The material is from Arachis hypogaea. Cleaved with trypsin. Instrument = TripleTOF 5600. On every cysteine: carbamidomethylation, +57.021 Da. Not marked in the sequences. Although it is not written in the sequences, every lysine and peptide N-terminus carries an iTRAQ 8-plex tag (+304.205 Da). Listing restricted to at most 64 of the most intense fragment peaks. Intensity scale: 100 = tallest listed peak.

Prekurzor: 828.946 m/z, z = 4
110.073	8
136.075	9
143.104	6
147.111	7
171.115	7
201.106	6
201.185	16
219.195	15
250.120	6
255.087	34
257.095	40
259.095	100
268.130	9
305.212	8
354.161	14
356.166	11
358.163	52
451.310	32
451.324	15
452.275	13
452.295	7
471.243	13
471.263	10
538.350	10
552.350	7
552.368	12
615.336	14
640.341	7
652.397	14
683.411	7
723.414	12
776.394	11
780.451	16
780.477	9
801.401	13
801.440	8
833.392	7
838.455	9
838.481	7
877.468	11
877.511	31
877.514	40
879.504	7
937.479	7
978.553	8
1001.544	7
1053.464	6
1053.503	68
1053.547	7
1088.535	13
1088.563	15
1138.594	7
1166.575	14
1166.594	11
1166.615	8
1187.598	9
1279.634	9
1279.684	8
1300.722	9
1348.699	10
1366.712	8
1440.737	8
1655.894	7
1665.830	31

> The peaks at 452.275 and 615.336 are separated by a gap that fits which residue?
The spacing of 163.061 matches tyrosine (Y), whose residue mass is 163.063.

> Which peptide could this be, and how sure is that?
- FYWHDILSGQNPTSVSVVTPPMTK 0.99

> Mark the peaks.
110.073 is immonium H, 136.075 is immonium Y, 305.212 is cleaved tag, 451.324 is y1, 452.275 is b1, 552.368 is y2, 615.336 is b2, 640.341 is b7++, 683.411 is y3, 776.394 is b10++, 780.451 is y4, 877.511 is y5, 978.553 is y6, 1053.503 is b5, 1138.594 is a6, 1166.594 is b6, 1279.684 is b7, 1348.699 is b8-H2O, 1366.712 is b8, 1665.830 is b11

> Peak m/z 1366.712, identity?
At m/z 1366.712 the ion is b8, which denotes the first 8 residues (FYWHDILS), charge 1+.